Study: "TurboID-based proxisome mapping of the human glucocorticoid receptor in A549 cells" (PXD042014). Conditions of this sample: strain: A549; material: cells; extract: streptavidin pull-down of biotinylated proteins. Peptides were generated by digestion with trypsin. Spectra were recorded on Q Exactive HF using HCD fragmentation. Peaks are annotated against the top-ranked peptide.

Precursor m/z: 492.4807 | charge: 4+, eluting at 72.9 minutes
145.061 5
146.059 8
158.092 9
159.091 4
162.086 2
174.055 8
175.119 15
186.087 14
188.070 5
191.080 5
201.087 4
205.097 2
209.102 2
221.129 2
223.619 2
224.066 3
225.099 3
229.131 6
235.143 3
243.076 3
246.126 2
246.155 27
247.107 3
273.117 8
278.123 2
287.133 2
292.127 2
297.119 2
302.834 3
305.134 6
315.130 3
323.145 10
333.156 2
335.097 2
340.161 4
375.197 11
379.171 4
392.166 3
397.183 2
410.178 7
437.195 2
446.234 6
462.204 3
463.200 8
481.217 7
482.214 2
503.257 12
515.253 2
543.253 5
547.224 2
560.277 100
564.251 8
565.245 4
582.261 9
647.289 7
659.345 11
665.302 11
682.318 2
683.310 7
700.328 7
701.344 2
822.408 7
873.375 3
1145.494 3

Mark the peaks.
145.06: internal SG, 158.09: a2, 159.09: imm(W), 175.12: y1, 186.09: b2, 201.09: internal AE, 209.10: internal AH, 223.62: y4²⁺, 225.10: internal HS, 229.13: y2-NH3, 246.16: y2, 273.12: internal SGQ, 292.13: internal TW(+3.99), 305.13: b3-H2O, 315.13: internal GGAE, 323.15: b3, 333.16: b7-H2O²⁺, 375.20: y3, 392.17: b4-H2O, 397.18: internal HSAT, 410.18: b4, 437.20: b8²⁺, 446.23: y4, 463.20: b5-H2O, 481.22: b5, 503.26: y5, 543.25: y6-NH3, 560.28: y6, 564.25: b6-H2O, 582.26: b6, 659.35: y7, 665.30: b7-H2O, 683.31: b7, 822.41: y8, 873.38: b8, 1145.49: b11

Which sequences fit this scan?
1. NAHSATTW(+3.99)SGQYVGGAEAR (probable)

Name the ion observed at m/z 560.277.
mz=560.277; ion=y6; description=the last 6 residues (GGAEAR), charge 1+